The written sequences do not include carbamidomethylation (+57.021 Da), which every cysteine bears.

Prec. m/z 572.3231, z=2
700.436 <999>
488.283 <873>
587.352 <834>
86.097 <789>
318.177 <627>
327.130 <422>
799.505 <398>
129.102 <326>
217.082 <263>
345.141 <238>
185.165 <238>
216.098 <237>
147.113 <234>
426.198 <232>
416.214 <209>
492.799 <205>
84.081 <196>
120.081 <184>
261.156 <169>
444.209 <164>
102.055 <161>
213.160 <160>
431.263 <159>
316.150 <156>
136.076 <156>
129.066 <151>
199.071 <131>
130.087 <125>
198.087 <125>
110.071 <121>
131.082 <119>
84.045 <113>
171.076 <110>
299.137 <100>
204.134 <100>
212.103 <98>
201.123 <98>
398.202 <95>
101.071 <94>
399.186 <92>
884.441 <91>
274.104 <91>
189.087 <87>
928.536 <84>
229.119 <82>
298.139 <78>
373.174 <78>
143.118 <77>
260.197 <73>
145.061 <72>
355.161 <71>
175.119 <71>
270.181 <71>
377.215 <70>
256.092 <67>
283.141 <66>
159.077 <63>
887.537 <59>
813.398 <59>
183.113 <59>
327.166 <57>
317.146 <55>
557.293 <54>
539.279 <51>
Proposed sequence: AGSEVIVGIGGGK
Reliability: firm, 99%
Molecular formula: C49H86N14O17
Theoretical neutral mass: 1142.6295 Da
Matched intensity: 82%
Backbone bonds with an ion: 11 of 12
Protein: Glycerol dehydrogenase (ANACAC_02454, B0MFB9)
Protein positions: 81-93
Residues the ladder does not order: A1-G2
Matched peaks:
imm. E-18	84.045
imm. K-17	84.081
imm. L/I	86.097
a2	101.071
imm. E	102.055
b2	129.066
y1-18	129.102
y1-17	130.087
int GS	145.061
y1	147.113
int VI-28	185.165
int SE-28	189.087
b3-18	198.087
int SE-18	199.071
int EV-28	201.123
y2	204.134
int VI	213.160
b3	216.098
int SE	217.082
int EV	229.119
int GSE-18	256.092
y3	261.156
int IVG	270.181
int GSE	274.104
int SEV-18	298.139
int SEV	316.150
a4	317.146
y4	318.177
b4-18	327.130
b4	345.141
int GSEV	373.174
a5	416.214
b5-18	426.198
y5	431.263
b5	444.209
y6	488.283
b6-18	539.279
b6	557.293
y7	587.352
y8	700.436
y9	799.505

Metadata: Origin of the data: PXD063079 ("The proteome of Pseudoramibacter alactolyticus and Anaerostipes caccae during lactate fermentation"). The study covers Anaerostipes caccae and Pseudoramibacter alactolyticus. Experimental condition: material: cells; time: mid-exponential phase. Digestion was done with trypsin. Tandem mass spectra were obtained on Q Exactive by means of HCD fragmentation.